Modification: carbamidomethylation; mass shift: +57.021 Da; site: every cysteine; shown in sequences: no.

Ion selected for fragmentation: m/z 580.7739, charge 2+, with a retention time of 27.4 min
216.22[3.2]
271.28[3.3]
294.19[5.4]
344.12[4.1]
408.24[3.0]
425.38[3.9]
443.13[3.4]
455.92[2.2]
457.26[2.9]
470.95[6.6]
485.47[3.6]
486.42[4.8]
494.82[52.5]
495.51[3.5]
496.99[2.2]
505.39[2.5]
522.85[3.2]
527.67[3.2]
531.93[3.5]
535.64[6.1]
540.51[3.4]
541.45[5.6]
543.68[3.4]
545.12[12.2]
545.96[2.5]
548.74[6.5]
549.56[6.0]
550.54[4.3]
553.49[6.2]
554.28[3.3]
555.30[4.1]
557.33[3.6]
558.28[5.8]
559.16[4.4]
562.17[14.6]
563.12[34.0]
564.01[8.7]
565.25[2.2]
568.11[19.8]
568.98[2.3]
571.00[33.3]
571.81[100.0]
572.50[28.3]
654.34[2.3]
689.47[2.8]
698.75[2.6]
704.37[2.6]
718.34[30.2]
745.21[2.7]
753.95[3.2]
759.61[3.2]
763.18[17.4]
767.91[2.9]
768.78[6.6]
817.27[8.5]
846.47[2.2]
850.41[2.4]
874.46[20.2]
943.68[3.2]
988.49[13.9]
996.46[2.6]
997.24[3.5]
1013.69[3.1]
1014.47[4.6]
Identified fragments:
ion	m/z
y2	294.19
y3	457.26
y5	718.34
y6	817.27
y7	874.46
y8	988.49
y8^2	494.82
y9^2	545.12
b4	344.12
b7	704.37
b9	1014.47
b8-NH3	850.41
b9-H2O	996.46
p-H2O^2	571.81
Assignment: ATNGVM[+15.9949]NYFK
Conf.: 99%
Next best: n/a
Modified residues: oxidation on M6
Chemical formula: C51H77N13O16S
Calculated mass: 1159.5332 Da
Error: +0.0 ppm
Share of listed intensity explained: 45%
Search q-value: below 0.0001
Measured neutral mass: 1159.533 Da
Residues whose order the peaks leave open: M6-N7

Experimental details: The sample was obtained from Verticillium longisporum. The sample: strain: Vl43; material: culture supernatant (exoproteome); medium: simulated xylem medium; time: 4 days in test medium after 4 days pre-culture. Cleaved with trypsin. The measurements used LTQ Orbitrap Velos as the mass spectrometer and CID for fragmentation. Fragments were measured at unit resolution, so match them within 0.5 m/z.